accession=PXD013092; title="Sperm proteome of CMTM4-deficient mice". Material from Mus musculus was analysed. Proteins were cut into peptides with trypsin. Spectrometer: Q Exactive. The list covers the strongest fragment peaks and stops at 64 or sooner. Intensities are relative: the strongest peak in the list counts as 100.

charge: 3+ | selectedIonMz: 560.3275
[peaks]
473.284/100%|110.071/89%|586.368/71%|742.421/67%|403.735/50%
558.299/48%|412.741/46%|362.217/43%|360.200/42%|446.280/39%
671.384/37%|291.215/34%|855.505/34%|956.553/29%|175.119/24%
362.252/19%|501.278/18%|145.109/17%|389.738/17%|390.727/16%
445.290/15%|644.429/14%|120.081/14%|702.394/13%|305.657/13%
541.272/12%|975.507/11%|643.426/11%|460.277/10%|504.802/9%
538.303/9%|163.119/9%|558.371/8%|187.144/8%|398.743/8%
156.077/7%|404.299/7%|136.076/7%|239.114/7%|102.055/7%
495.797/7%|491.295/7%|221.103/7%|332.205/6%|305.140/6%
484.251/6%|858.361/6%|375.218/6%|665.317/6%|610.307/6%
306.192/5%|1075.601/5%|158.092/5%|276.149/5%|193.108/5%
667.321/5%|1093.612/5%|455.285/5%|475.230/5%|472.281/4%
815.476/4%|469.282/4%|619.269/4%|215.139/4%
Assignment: [iTRAQ4plex]-SGAIIHTIALGPSAAR [0.99]
Modified residues: an iTRAQ 4-plex tag on the N-terminus; Theoretical neutral mass: 1677.9648 Da; Bonds covered: 10 of 15; Precursor neutral mass: 1677.961 Da; Order taken from the database: S1-A3, P12-A15
Peak assignments:
| m/z | ion |
|---|---|
| 110.07 | immonium H |
| 145.11 | whole tag |
| 158.09 | y1-NH3 |
| 175.12 | y1 |
| 187.14 | TI-CO internal |
| 215.14 | TI internal |
| 221.10 | HT-H2O internal |
| 239.11 | HT internal |
| 332.21 | a3 |
| 360.20 | b3 |
| 362.22 | b6 2+ |
| 403.74 | b7-H2O 2+ |
| 412.74 | b7 2+ |
| 445.29 | a4 |
| 460.28 | b8-H2O 2+ |
| 469.28 | b8 2+ |
| 473.28 | b4 |
| 484.25 | y5-NH3 |
| 495.80 | b9-H2O 2+ |
| 501.28 | y5 |
| 504.80 | b9 2+ |
| 538.30 | y11-H2O 2+ |
| 541.27 | y6-NH3 |
| 558.30 | y6 |
| 558.37 | a5 |
| 586.37 | b5 |
| 671.38 | y7 |
| 742.42 | y8 |
| 855.51 | y9 |
| 956.55 | y10 |
| 1075.60 | y11-H2O |
| 1093.61 | y11 |